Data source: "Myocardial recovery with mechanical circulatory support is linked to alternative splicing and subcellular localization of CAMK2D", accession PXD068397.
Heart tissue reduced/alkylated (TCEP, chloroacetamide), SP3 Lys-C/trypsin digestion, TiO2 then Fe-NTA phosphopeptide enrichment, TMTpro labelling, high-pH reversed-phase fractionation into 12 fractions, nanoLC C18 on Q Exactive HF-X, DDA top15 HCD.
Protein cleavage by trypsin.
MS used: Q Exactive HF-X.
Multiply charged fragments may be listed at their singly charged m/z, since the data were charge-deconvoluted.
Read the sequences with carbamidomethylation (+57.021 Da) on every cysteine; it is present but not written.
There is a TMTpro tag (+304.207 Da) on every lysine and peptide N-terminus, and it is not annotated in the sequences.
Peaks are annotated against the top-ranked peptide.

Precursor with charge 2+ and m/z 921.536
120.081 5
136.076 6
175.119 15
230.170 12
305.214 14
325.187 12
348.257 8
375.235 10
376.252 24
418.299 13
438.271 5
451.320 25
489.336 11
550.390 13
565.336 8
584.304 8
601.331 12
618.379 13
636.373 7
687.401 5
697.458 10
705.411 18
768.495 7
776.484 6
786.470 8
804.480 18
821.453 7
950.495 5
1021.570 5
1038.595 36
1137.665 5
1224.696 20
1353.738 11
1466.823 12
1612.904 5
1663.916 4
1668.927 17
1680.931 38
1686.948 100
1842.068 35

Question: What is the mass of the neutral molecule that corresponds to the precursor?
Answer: It comes to 1841.057 Da, via (m/z − 1.00728) × 2.

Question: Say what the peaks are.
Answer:
  175.119 y1 +R
  375.235 y3 +SL
  601.331 y5 +PE
  1038.595 y9
  1137.665 y10 +V
  1224.696 y11 +S
  1353.738 y12 +E
  1466.823 y13 +L
  376.252 b1 +A
  489.336 b2 +L
  618.379 b3 +E
  705.411 b4 +S
  804.480 b5 +V
  584.304 y5-NH3
  1021.570 y9-NH3
  687.401 b4-H2O
  786.470 b5-H2O
  348.257 a1
  776.484 a5
  1842.068 prec
  325.187 PLN internal
  438.271 PLNL internal
  305.214 intact tag

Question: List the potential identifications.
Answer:
#1 ALESVPLNLPESLR (prob. 0.99)

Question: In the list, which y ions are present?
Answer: y1, y3, y5, y9, y10, y11, y12 and y13.

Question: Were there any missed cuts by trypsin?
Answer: None.